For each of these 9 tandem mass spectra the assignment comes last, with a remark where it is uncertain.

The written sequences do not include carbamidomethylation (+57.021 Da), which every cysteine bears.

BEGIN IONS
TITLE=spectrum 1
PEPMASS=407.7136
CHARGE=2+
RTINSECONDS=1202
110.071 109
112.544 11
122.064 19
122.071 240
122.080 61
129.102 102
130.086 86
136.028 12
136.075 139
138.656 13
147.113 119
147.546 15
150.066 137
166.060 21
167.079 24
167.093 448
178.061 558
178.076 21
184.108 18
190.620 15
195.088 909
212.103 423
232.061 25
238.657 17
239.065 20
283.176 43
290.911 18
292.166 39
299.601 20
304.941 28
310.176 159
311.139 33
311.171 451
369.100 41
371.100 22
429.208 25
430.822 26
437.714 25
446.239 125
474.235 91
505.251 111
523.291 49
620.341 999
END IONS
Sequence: GHPNVYK
Confidence: highly likely
Close rivals: none
Formula: C37H55N11O10
Precursor error: -0.8 ppm
Source protein: Transmembrane protein 236 (TMEM236, Q5W0B7)
Observed mass: 813.413 Da
Marked peaks: 110.071: immonium H, 129.102: y1-H2O, 130.086: y1-NH3, 136.075: immonium Y, 147.113: y1, 167.093: a2, 184.108: PN-CO internal, 195.088: b2, 212.103: PN internal, 292.166: y2-H2O, 310.176: y2, 311.171: PNV internal, 474.235: PNVY internal, 505.251: b5, 523.291: y4, 620.341: y5

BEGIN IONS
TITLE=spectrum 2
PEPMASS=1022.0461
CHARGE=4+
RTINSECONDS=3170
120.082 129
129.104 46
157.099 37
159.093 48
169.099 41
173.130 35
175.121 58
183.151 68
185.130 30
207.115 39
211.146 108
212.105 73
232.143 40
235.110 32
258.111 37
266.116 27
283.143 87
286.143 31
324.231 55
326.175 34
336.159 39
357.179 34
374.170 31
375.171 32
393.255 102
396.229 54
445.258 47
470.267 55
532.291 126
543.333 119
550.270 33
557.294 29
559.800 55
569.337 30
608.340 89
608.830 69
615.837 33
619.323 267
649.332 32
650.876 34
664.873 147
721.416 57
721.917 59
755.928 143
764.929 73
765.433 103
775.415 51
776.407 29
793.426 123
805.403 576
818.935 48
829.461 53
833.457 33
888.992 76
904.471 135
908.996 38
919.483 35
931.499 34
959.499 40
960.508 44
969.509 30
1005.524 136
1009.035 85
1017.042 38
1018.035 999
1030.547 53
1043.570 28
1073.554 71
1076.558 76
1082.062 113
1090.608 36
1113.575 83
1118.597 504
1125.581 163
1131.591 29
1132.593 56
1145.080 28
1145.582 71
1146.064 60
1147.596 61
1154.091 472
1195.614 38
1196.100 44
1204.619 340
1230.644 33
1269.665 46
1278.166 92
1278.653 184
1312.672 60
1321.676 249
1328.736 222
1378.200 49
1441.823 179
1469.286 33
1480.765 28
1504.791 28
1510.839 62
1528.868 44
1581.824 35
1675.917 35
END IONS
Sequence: VGEALVSHPEVPLISFTGSQPTAERITQLSAPHCKKLS
Confidence: highly likely
Close rivals: none
Formula: C180H294N50O56S
Precursor error: +3.4 ppm
Source protein: 2-aminomuconic semialdehyde dehydrogenase (ALDH8A1, Q9H2A2)
Observed mass: 4084.155 Da
Marked peaks: 120.082: immonium F, 129.104: a2, 157.099: b2, 258.111: GEA internal, 286.143: b3, 324.231: PLI internal, 326.175: PEV internal, 336.159: SFT internal, 357.179: b4, 374.170: TGSQ internal, 470.267: b5, 559.800: b11 2+, 569.337: b6, 664.873: b13 2+, 721.416: b14 2+, 721.917: b14 2+ iso1, 755.928: b15-H2O 2+, 764.929: b15 2+, 765.433: a8, 775.415: b8-H2O, 793.426: b8, 829.461: b16-H2O 2+, 888.992: b17 2+, 1090.608: a11, 1118.597: b11, 1328.736: b13, 1441.823: b14, 1510.839: b15-H2O, 1528.868: b15, 1675.917: b16

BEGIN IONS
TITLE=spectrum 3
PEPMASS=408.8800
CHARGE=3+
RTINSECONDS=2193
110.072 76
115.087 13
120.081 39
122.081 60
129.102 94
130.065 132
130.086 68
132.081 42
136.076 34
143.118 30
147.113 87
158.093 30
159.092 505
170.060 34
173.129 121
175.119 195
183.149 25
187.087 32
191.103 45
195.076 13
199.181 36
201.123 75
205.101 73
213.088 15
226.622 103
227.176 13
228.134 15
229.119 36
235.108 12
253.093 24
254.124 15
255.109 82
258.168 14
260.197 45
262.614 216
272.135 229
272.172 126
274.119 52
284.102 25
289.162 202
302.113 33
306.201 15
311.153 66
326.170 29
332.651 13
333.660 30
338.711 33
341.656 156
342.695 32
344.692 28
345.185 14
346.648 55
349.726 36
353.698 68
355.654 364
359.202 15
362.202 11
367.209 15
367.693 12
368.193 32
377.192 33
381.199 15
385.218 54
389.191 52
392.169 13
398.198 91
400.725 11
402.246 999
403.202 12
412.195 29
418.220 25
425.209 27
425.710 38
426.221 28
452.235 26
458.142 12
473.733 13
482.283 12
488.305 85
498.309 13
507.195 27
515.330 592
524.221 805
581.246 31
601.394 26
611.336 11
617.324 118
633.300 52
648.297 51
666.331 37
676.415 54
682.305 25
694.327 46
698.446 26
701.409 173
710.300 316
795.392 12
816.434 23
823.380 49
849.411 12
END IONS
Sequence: DRHDWIINR
Confidence: almost certain
Close rivals: none
Formula: C53H81N19O15
Precursor error: +1.8 ppm
Source protein: Holocytochrome c-type synthase (HCCS, P53701)
Observed mass: 1223.618 Da
Marked peaks: 110.072: immonium H, 158.093: y1-NH3, 159.092: immonium W, 175.119: y1, 199.181: II-CO internal, 205.101: b3 2+, 227.176: II internal, 228.134: IN internal, 253.093: HD internal, 254.124: b2-H2O, 255.109: b2-NH3, 258.168: y4 2+, 262.614: b4 2+, 272.135: b2, 274.119: DW-CO internal, 289.162: y2, 302.113: DW internal, 342.695: y5-NH3 2+, 346.648: b5-H2O 2+, 355.654: b5 2+, 381.199: a3, 385.218: y3-NH3, 392.169: b3-NH3, 402.246: y3, 403.202: precursor-NH3 3+, 412.195: b6 2+, 507.195: b4-NH3, 515.330: y4, 524.221: b4, 682.305: a5, 701.409: y5, 710.300: b5, 795.392: a6, 816.434: y6, 823.380: b6

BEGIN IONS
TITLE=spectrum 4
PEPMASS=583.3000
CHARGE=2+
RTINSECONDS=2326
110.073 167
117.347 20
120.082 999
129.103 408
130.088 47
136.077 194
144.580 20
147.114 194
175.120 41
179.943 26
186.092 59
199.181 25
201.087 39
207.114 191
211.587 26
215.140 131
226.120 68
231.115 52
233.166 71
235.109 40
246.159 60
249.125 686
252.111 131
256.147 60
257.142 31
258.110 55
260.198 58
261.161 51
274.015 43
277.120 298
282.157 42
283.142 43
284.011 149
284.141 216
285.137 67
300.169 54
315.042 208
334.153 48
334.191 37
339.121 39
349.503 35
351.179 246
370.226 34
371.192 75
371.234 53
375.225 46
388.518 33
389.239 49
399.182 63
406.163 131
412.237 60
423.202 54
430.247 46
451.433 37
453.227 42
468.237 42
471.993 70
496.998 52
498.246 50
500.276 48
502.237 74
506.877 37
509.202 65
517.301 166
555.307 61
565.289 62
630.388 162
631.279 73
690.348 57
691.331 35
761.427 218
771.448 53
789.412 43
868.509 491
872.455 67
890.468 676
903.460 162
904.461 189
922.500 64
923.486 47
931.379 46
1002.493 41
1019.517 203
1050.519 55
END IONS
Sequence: FQ(deam)QMLEQLK
Confidence: about even
Close rivals: FQQ(deam)MLEQLK (less likely); FQQ(deam)MIEQLK (less likely)
Observed mass: 1164.585 Da
Marked peaks under the best match: 120.082: immonium F, 129.103: y1-H2O, 130.088: y1-NH3, 147.114: y1, 249.125: a2, 260.198: y2, 277.120: b2, 371.192: LEQ internal, 371.234: y3-NH3, 500.276: y4-NH3, 502.237: Q(deam)QML internal, 517.301: y4, 630.388: y5, 761.427: y6, 872.455: y7-NH3

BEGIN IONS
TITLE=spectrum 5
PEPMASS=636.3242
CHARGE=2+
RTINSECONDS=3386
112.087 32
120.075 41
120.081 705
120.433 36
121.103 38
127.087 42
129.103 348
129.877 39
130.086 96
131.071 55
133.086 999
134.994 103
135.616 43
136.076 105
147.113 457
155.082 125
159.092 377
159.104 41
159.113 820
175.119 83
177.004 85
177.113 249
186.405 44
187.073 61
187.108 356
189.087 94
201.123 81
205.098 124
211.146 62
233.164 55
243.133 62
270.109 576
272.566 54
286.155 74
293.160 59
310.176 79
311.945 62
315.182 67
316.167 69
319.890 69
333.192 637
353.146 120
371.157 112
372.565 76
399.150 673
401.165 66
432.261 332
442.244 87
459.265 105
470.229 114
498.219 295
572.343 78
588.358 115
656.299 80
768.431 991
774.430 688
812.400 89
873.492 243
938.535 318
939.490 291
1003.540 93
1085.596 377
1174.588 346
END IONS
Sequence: PGDEVWGVVWK
Confidence: almost certain
Close rivals: none
Formula: C61H86N14O16
Precursor error: -0.6 ppm
Source protein: Gamma-glutamylcyclotransferase (GGCT, O75223)
Observed mass: 1270.634 Da
Marked peaks: 127.087: a2, 129.103: y1-H2O, 130.086: y1-NH3, 147.113: y1, 155.082: b2, 159.092: immonium W, 270.109: b3, 315.182: y2-H2O, 316.167: y2-NH3, 333.192: y2, 371.157: a4, 399.150: b4, 401.165: GDEV internal, 432.261: y3, 442.244: VWGV internal, 498.219: b5, 774.430: y6, 873.492: y7, 1174.588: y10

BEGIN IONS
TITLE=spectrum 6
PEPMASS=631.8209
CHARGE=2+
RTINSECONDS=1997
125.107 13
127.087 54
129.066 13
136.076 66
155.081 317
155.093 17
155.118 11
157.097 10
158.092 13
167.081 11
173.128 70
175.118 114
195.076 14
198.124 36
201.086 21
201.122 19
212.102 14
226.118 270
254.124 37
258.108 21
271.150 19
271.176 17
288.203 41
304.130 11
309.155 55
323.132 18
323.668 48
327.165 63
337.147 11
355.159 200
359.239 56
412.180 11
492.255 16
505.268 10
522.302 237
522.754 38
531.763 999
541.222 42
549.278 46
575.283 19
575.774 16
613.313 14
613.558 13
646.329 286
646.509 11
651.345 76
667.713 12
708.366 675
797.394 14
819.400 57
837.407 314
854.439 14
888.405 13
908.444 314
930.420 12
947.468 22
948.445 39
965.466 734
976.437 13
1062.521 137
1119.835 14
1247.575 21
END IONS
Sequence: LSPGAEGEYALR
Confidence: almost certain
Close rivals: none
Formula: C55H87N15O19
Precursor error: -2.4 ppm
Source protein: Phospholipase A and acyltransferase 5 (PLAAT5, Q96KN8)
Observed mass: 1261.627 Da
Marked peaks: 127.087: PG-CO internal, 129.066: GA internal, 136.076: immonium Y, 155.081: PG internal, 158.092: y1-NH3, 173.128: a2, 175.118: y1, 201.086: AE internal, 201.122: b2, 226.118: PGA internal, 258.108: GAE internal, 271.176: y2-NH3, 288.203: y2, 355.159: PGAE internal, 359.239: y3, 412.180: PGAEG internal, 522.302: y4, 522.754: y10-H2O 2+, 531.763: y10 2+, 541.222: PGAEGE internal, 575.283: y11 2+, 651.345: y5, 708.366: y6, 819.400: y7-H2O, 837.407: y7, 908.444: y8, 948.445: y9-NH3, 965.466: y9, 1062.521: y10

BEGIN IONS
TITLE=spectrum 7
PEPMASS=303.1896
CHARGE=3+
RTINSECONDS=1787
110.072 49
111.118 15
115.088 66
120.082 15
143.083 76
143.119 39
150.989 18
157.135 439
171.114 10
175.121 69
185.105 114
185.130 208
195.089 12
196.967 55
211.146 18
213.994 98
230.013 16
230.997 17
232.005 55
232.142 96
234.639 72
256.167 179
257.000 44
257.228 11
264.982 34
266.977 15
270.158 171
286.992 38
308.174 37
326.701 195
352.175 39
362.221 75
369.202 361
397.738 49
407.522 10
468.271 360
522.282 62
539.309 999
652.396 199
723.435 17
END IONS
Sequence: IAAIAVHGR
Confidence: almost certain
Close rivals: none
Formula: C40H70N14O10
Precursor error: +7.7 ppm
Source protein: tRNA-dihydrouridine(20) synthase [NAD(P)+]-like (DUS2, Q9NX74)
Observed mass: 906.547 Da
Marked peaks: 110.072: immonium H, 115.088: AA-CO internal, 143.083: AA internal, 143.119: AV-CO internal, 157.135: a2, 171.114: AV internal, 175.121: y1, 185.105: y3 2+, 185.130: b2, 195.089: HG internal, 232.142: y2, 234.639: y4 2+, 256.167: b3, 270.158: y5 2+, 308.174: AVH internal, 326.701: y6 2+, 352.175: y3-NH3, 362.221: y7 2+, 369.202: y3, 397.738: y8 2+, 468.271: y4, 522.282: y5-NH3, 539.309: y5, 652.396: y6, 723.435: y7

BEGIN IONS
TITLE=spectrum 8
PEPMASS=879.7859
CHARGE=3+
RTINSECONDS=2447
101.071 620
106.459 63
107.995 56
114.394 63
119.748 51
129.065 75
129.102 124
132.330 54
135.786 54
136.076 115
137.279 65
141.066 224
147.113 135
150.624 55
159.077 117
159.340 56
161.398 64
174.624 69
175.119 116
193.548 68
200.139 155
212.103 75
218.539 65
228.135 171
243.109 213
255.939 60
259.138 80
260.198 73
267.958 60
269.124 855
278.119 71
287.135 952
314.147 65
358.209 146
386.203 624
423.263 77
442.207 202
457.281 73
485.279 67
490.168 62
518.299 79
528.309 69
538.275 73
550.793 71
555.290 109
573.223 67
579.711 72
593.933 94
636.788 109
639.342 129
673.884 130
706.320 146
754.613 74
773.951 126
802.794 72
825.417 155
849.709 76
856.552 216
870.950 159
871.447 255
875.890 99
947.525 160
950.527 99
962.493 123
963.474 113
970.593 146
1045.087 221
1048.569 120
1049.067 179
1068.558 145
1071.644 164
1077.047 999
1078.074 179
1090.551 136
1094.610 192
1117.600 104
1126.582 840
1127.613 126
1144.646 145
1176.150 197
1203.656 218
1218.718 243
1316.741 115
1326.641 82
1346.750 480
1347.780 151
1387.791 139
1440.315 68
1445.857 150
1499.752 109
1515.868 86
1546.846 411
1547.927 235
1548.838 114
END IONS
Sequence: GTQVVGSDM(ox)TVTVQFTNPLKETLR
Confidence: highly likely
Close rivals: none
Formula: C113H189N31O39S
Precursor error: -4.6 ppm
Observed mass: 2636.336 Da
Marked peaks: 101.071: immonium Q, 141.066: b2-H2O, 159.077: b2, 175.119: y1, 259.138: a3, 269.124: b3-H2O, 287.135: b3, 358.209: a4, 386.203: b4, 485.279: b5, 518.299: y4, 673.884: y11 2+, 947.525: y16 2+, 1077.047: y19 2+, 1117.600: y20-H2O 2+, 1126.582: y20 2+, 1346.750: y11, 1546.846: y13

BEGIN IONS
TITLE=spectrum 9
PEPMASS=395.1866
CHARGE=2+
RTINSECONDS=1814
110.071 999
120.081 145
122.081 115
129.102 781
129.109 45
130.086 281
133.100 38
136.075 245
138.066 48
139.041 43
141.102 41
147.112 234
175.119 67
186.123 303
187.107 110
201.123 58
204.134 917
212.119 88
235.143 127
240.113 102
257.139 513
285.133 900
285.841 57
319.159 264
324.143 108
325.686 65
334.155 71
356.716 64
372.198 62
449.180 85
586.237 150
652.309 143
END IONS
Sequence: HFWDGK
Confidence: almost certain
Close rivals: none
Formula: C38H48N10O9
Precursor error: -2.4 ppm
Observed mass: 788.359 Da
Marked peaks: 110.071: immonium H, 120.081: immonium F, 129.102: y1-H2O, 130.086: y1-NH3, 147.112: y1, 186.123: y2-H2O, 187.107: y2-NH3, 204.134: y2, 257.139: a2, 285.133: b2, 319.159: y3, 334.155: FW internal, 449.180: FWD internal, 586.237: b4, 652.309: y5

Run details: Sample organism: Homo sapiens. Fragmented by HCD.